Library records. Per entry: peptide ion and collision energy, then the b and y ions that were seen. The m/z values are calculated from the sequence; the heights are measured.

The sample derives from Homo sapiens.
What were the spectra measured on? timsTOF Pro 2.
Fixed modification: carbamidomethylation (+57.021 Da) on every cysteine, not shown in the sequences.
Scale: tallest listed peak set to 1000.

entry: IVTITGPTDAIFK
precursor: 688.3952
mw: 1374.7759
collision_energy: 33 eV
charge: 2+
mz: [213.160,294.181,314.207,407.265,427.292,478.302,528.339,585.361,593.329,694.377,791.430,848.451,949.499,969.525,1062.583,1082.609,1163.631,1262.699]
h: [195,331,387,158,432,455,180,188,83,79,617,1000,726,38,252,105,282,158]
assignment: ["b_2","y_2","b_3","y_3","b_4","y_4","b_5","b_6","y_5","y_6","y_7","y_8","y_9","b_10","y_10","b_11","y_11","y_12"]

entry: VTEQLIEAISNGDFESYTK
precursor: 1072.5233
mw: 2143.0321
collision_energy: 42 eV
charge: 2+
mz: [458.225,498.256,571.309,627.298,684.393,813.435,884.472,889.394,946.415,997.556,1060.458,1084.589,1147.490,1260.574,1460.654,1573.738]
h: [986,343,1000,685,575,301,630,411,452,534,521,712,301,343,507,315]
assignment: ["b_4","y_4","b_5","y_5","b_6","b_7","b_8","y_7","y_8","b_9","y_9","b_10","y_10","y_11","y_13","y_14"]

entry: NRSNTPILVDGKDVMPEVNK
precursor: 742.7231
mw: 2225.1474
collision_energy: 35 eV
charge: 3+
mz: [261.156,360.224,448.751,489.267,530.279,558.790,573.274,586.320,616.303,665.837,705.870,717.360,755.405,783.411,816.428,896.495,931.455,933.973,995.563,1110.590,1167.612,1231.599,1330.667]
h: [336,493,622,293,428,443,364,464,793,464,329,493,507,750,1000,357,628,436,457,264,400,193,279]
assignment: ["y_2","y_3","b_8++","y_4","y_9++","y_10++","b_5","y_5","y_11++","y_12++","b_13++","y_6","b_14++","b_7","y_7","b_8","y_8","b_17++","b_9","b_10","b_11","y_11","y_12"]

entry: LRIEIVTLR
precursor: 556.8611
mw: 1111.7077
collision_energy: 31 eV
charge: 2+
mz: [383.277,389.251,488.319,512.319,601.403,625.403,724.472,730.446,999.631]
h: [252,1000,626,134,735,144,303,227,195]
assignment: ["b_3","y_3","y_4","b_4","y_5","b_5","b_6","y_6","y_8"]

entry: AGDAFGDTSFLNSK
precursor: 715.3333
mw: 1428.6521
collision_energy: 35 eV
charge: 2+
mz: [244.093,315.130,348.188,461.272,462.198,519.220,608.340,634.247,695.372,735.294,796.420,822.326,911.447,968.468,969.395,1082.479,1115.537,1186.574,1196.522,1283.554,1358.622]
h: [293,747,341,470,233,169,438,329,181,345,426,377,345,1000,88,40,707,80,173,145,253]
assignment: ["b_3","b_4","y_3","y_4","b_5","b_6","y_5","b_7","y_6","b_8","y_7","b_9","y_8","y_9","b_10","b_11","y_10","y_11","b_12","b_13","y_13"]